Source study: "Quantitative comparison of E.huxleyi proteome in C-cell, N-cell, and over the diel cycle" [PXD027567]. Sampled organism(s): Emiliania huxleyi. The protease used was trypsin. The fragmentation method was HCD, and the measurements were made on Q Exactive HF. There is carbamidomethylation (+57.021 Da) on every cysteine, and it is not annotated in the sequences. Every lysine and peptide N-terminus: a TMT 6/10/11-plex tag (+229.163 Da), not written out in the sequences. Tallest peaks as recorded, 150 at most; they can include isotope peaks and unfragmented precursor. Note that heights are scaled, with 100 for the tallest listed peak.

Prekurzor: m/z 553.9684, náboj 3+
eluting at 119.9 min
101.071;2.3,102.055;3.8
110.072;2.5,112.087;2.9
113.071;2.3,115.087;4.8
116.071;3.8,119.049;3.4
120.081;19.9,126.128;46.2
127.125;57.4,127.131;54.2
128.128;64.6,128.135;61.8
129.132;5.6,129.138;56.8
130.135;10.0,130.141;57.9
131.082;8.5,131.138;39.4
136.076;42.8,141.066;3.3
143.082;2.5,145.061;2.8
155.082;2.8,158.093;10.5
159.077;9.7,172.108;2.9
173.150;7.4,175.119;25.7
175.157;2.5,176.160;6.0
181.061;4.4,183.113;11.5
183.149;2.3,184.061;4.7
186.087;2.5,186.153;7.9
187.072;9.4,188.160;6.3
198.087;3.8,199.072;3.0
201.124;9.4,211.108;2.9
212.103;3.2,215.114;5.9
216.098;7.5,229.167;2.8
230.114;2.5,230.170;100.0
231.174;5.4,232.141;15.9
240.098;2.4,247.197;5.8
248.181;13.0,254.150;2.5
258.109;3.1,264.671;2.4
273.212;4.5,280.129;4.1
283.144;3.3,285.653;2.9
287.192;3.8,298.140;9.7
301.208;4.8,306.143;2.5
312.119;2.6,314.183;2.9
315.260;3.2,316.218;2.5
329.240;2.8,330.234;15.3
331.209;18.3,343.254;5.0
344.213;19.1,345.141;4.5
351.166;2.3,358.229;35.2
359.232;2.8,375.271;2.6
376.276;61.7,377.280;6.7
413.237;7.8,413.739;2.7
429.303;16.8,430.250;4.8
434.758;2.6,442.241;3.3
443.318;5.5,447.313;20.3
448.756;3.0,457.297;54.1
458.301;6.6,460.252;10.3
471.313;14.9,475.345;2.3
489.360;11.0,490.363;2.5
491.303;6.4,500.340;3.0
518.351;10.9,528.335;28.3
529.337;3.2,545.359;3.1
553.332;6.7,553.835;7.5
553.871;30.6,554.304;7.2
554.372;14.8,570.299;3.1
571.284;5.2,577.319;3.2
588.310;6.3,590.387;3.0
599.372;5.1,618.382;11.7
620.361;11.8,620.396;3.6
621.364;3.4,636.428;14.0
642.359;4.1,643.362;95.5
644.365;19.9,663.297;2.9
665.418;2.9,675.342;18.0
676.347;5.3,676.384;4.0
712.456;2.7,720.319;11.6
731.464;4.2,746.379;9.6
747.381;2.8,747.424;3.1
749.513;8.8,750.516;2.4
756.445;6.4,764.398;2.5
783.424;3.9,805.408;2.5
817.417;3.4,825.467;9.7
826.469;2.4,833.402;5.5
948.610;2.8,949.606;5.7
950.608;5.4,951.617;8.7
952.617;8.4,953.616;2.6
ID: GGIADLSAASQEVGR
Assignment confidence: 0.99
Modified residues: only the fixed ones
Theoretical neutral mass: 1658.8791 Da
Share of listed intensity explained: 59%
Protein: MSP domain-containing protein (EHUX00137_LOCUS15497, A0A7S3S7A6)
Explained peaks: 101.071 is imm Q, 102.055 is imm E, 112.087 is imm R-NH3, 126.128 is reporter ion, 127.125 is reporter ion, 127.131 is reporter ion, 128.128 is reporter ion, 128.135 is reporter ion, 129.132 is reporter ion, 129.138 is reporter ion, 130.135 is reporter ion, 130.141 is reporter ion, 131.138 is reporter ion, 158.093 is y_1-NH3, 175.119 is y_1, 212.103 is SAA-H2O internal, 215.114 is y_2-NH3, 230.114 is SAA internal, 230.170 is cleaved tag, 231.174 is cleaved tag 13C, 232.141 is y_2, 285.653 is y_5-H2O²⁺, 287.192 is b_1, 314.183 is y_3-NH3, 316.218 is a_2, 331.209 is y_3, 344.213 is b_2, 345.141 is SQE internal, 413.237 is IADL internal, 429.303 is a_3, 442.241 is y_4-H2O, 457.297 is b_3, 458.301 is b_3 13C, 460.252 is y_4, 500.340 is a_4, 528.335 is b_4, 529.337 is b_4 13C, 570.299 is y_5-H2O, 571.284 is y_5-NH3, 588.310 is y_5, 643.362 is b_5, 644.365 is b_5 13C, 675.342 is y_6, 676.347 is y_6 13C, 746.379 is y_7, 747.381 is y_7 13C, 756.445 is b_6, 817.417 is y_8, 825.467 is b_7-H2O, 826.469 is b_7-H2O 13C
Likely also present: CSGEGIYFAAK, charge 3, m/z 554.30; its peaks: 376.276 is y_1, 447.313 is y_2, 518.351 is y_3, 663.297 is b_4, 665.418 is y_4, 720.319 is b_5, 833.402 is b_6